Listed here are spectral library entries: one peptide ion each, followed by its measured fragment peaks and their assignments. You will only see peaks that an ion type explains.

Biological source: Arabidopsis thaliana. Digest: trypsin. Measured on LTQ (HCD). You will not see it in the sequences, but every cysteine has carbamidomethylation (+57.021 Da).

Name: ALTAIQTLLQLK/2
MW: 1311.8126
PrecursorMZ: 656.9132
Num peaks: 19
101.071 25 Imm-Q
129.102 24 y(1)-H2O+
130.086 19 y(1)-NH3+
147.113 37 y(1)+
157.133 100 a(2)+
185.130 90 b(2)+
260.196 18 y(2)+
268.165 65 b(3)-H2O+
286.177 37 b(3)+
339.202 74 b(4)-H2O+
357.210 27 b(4)+
388.256 17 y(3)+
501.339 21 y(4)+
715.470 32 y(6)+
826.502 21 y(7)-NH3+
843.529 43 y(7)+
956.619 30 y(8)+
1027.653 16 y(9)+
1128.705 16 y(10)+
Confidence: high, 99%